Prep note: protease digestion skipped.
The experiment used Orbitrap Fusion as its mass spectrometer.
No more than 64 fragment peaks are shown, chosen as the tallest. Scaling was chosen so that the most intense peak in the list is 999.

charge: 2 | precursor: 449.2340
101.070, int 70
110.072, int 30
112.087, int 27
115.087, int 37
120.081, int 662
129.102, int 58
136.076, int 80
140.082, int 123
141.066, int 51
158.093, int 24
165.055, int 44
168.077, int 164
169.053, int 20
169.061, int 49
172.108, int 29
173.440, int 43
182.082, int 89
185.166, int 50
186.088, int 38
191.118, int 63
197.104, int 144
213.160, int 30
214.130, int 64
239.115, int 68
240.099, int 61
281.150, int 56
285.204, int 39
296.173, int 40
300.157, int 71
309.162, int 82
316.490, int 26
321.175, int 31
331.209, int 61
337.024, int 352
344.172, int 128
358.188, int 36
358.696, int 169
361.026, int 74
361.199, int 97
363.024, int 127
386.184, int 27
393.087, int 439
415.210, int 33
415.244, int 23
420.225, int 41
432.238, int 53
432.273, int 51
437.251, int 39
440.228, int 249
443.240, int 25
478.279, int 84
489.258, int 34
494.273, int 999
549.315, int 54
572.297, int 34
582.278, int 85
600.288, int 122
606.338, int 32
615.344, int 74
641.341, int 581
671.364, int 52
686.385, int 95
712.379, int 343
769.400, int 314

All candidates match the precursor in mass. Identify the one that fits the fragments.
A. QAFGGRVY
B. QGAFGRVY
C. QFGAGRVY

Pick B, QGAFGRVY.

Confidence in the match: 99%
Labelled peaks:
m/z 182.082: y1
m/z 281.150: y2
m/z 437.251: y3
m/z 494.273: y4
m/z 641.341: y5
m/z 321.175: y5(2+)
m/z 712.379: y6
m/z 769.400: y7
m/z 186.088: b2
m/z 309.162: b6(2+)
m/z 358.696: b7(2+)
m/z 420.225: y3-NH3
m/z 168.077: b2-H2O
m/z 169.061: b2-NH3
m/z 239.115: b3-H2O
m/z 240.099: b3-NH3
m/z 386.184: b4-H2O
m/z 600.288: b6-NH3
m/z 300.157: b6-H2O(2+)
m/z 101.070: a1
m/z 158.093: a2
m/z 440.228: precursor-H2O(2+)
m/z 214.130: internal-GR
m/z 361.199: internal-FGR
m/z 432.238: internal-AFGR
m/z 112.087: R-NH3 immonium
m/z 120.081: F immonium
m/z 136.076: Y immonium